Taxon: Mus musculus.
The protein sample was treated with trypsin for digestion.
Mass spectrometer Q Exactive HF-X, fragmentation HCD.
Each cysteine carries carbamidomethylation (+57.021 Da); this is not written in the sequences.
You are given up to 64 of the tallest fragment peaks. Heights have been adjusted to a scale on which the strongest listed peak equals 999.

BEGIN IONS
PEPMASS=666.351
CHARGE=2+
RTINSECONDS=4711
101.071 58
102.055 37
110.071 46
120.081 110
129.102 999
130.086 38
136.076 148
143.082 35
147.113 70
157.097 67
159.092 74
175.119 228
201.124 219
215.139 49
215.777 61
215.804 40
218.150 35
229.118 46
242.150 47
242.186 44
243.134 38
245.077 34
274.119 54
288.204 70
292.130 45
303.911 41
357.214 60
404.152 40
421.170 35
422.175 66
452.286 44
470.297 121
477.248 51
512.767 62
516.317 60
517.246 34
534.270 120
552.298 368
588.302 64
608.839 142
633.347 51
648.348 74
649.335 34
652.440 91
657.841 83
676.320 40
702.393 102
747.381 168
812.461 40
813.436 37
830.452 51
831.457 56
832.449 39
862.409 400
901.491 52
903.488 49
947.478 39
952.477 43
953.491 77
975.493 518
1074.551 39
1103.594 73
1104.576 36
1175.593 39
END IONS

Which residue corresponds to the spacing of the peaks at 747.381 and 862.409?
The spacing of 115.028 matches aspartate (D), whose residue mass is 115.027.

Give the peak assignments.
175.119 → y1
201.124 → a2
229.118 → b2
242.186 → int LK
357.214 → b3
452.286 → b4-H2O
470.297 → b4
517.246 → y4-NH3
534.270 → y4
552.298 → y9 2+
608.839 → y10 2+
657.841 → parent-NH3 2+
747.381 → y6
862.409 → y7
975.493 → y8
1103.594 → y9

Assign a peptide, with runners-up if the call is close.
DLKLDNVMLDR, almost certain, 99%
Looks chimeric with: LQVRPADGDAAAQWVEIR (3+, m/z 665.69): b2 242.150, y2 288.204, y4 516.317, y5 702.393, y6 830.452, y7 901.491